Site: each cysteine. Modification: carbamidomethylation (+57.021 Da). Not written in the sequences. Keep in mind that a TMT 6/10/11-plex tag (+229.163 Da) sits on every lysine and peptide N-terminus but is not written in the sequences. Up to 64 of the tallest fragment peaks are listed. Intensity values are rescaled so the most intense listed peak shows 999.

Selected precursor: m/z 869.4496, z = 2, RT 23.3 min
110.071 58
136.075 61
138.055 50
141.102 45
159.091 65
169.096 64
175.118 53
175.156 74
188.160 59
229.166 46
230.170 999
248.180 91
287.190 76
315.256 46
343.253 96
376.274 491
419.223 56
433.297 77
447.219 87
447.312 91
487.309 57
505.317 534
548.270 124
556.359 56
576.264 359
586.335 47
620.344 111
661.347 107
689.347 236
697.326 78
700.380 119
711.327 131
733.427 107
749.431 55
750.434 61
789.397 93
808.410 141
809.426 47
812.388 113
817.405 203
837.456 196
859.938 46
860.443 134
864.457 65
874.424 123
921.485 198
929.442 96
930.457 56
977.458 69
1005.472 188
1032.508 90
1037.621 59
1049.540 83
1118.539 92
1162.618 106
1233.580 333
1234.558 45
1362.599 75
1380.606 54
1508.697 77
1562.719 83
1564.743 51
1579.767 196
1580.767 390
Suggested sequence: GCEIQGMLDEK
Confidence: very strong, 99%
Mods: only the fixed ones | Error: +0.2 ppm | Explained intensity: 60% | Bonds covered: 10 of 10 | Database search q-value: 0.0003 | Protein match: RNA helicase aquarius (AQR, A0A8V0XHD1) | Protein's organism: Gallus gallus
Ion assignments:
- cleaved tag, 230.170
- y2, 505.317
- y1, 376.274
- b3, 576.264
- b9, 1233.580
- b4, 689.347
- b5, 817.405
- y6, 921.485
- b7, 1005.472
- precursor-H2O++, 860.443
- a3, 548.270
- b6, 874.424
- y3, 620.344
- y4, 733.427
- a4, 661.347
- y8, 1162.618
- b8, 1118.539
- y7-NH3, 1032.508
- b2, 447.219
- y7, 1049.540
- b1, 287.190
- b10, 1362.599
- y5, 864.457
- y2-H2O, 487.309
- a2, 419.223

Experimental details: The sample is from Gallus gallus. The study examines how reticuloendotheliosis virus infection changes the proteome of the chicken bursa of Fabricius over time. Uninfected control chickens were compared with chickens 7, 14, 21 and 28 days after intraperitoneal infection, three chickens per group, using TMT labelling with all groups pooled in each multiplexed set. Bursa ground in liquid nitrogen, TCA/acetone precipitation, SDS lysis, trypsin digestion, TMT labelling and pooling, high-pH reversed-phase fractionation into 6 fractions; nanoLC (EASY-nLC 1000) Q Exactive Plus DDA. The sample: strain: specific-pathogen-free chicken; material: bursa of Fabricius; fraction: 5. Protease used: trypsin. The measurements used Q Exactive Plus as the mass spectrometer and HCD for fragmentation.